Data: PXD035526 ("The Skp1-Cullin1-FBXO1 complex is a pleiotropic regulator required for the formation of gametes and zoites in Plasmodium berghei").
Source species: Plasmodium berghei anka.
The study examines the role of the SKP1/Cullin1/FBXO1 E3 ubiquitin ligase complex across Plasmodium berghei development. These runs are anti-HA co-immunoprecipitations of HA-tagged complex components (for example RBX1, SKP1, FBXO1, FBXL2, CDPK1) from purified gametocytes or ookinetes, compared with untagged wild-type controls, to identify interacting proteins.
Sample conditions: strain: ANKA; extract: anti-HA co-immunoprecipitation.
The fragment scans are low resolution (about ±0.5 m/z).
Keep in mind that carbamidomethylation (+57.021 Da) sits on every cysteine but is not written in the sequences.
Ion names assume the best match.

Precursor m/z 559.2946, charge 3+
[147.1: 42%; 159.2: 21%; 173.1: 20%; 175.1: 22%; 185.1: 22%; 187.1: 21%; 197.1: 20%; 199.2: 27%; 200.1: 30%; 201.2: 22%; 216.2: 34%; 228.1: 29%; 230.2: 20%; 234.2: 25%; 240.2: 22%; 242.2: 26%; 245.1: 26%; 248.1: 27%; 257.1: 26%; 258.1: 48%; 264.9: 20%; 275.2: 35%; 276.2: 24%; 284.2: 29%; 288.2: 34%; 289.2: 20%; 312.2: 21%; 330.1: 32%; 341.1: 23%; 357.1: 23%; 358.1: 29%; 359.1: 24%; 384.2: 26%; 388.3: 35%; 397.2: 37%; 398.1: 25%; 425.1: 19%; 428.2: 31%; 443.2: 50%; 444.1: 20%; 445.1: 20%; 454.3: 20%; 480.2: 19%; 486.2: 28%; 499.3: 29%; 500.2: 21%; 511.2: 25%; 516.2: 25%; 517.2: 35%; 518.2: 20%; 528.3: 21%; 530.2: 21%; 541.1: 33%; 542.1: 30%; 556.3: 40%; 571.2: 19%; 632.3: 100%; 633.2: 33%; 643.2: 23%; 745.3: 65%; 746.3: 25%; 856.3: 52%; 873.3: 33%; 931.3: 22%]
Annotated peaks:
  147.1 y1+
  275.2 y2+
  388.3 y3+
  517.2 y4+
  632.3 y5+
  745.3 y6+
  873.3 y7+
  216.2 b2+
  330.1 b3+
  443.2 b4+
  556.3 b5+
  643.2 b6+
  931.3 b8+
  257.1 y2-H2O+
  425.1 b4-H2O+
  571.2 b10-H2O++
  528.3 a5+
  444.1 b4+ iso1
  633.2 y5+ iso1
  746.3 y6+ iso1
Call: SKNILSCQIDEIQK
Conf.: very high, 99%
Mods: only the fixed ones
Formula: C70H122N20O25S
Monoisotopic mass: 1674.8611 Da
Bonds covered: 12 of 13
Measured neutral mass: 1674.862 Da
Order not fixed by the main ion series: S1-K2